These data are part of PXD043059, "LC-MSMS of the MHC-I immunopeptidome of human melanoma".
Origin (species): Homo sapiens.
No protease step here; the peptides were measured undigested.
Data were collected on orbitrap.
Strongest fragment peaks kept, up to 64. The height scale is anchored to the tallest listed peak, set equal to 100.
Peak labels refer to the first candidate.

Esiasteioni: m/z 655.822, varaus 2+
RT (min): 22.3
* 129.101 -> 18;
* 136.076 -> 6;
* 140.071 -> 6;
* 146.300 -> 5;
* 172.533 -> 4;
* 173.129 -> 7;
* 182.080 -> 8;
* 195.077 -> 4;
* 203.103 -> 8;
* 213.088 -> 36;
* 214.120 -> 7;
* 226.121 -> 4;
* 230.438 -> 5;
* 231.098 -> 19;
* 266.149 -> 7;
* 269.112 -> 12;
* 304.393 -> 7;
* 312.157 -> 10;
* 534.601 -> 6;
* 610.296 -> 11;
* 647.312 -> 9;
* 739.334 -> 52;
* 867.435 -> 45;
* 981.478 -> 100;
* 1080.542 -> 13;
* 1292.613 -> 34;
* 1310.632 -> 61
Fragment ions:
182.08 → y1
269.11 → y2
610.30 → y5
739.33 → y6
867.44 → y7
981.48 → y8
1080.54 → y9
231.10 → b2
213.09 → b2-18
312.16 → b3-18
203.10 → a2
647.31 → parent-17^2+
1310.63 → parent
214.12 → int VN
136.08 → imm Y
First choice: ETVNKERANSY
Conf.: 99%
Other possibilities: nothing close
Mods: none
Calculated mass: 1309.6262 Da
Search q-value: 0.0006
Taxon: Homo sapiens
Precursor neutral mass: 1309.629 Da